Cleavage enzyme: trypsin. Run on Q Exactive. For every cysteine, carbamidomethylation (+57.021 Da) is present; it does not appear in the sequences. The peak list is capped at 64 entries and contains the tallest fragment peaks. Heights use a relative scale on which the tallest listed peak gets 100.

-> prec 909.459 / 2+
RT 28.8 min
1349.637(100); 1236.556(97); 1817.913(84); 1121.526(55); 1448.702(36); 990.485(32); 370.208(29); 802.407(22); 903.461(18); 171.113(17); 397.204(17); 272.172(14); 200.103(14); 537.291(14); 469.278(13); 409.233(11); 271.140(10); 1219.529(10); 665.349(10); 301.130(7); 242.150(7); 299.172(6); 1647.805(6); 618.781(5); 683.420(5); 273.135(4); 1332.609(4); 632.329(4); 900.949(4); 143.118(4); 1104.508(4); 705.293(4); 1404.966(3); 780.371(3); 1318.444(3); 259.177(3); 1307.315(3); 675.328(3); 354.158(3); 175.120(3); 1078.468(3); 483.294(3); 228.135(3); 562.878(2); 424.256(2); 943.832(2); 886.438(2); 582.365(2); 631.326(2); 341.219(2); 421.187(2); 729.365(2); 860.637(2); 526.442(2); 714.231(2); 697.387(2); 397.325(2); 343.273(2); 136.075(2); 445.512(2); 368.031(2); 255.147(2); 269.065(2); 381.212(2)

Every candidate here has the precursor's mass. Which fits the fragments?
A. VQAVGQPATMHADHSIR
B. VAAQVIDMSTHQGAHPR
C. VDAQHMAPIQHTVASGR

The answer is B. b and y ions that find a matching peak: 3 for A, 21 for B and 2 for C.

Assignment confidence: 0.99
Annotation: 1349.637 [y(12)], 1236.556 [y(11)], 1817.913 [p], 1121.526 [y(10)], 1448.702 [y(13)], 990.485 [y(9)], 370.208 [b(4)], 802.407 [y(7)], 903.461 [y(8)], 171.113 [b(2)], 272.172 [y(2)], 200.103 [int AQ], 537.291 [y(5)], 469.278 [b(5)], 409.233 [y(3)], 271.140 [int AAQ], 1219.529 [y(11)-NH3], 665.349 [y(6)], 242.150 [b(3)], 299.172 [int AQV], 1647.805 [y(15)], 618.781 [y(11) 2+], 1332.609 [y(12)-NH3], 900.949 [p-NH3 2+], 143.118 [a(2)], 1104.508 [y(10)-NH3], 780.371 [y(14)-NH3 2+], 675.328 [y(12) 2+], 175.120 [y(1)], 228.135 [int QV], 886.438 [y(8)-NH3], 582.365 [b(6)], 341.219 [int QVI], 697.387 [b(7)], 255.147 [y(2)-NH3]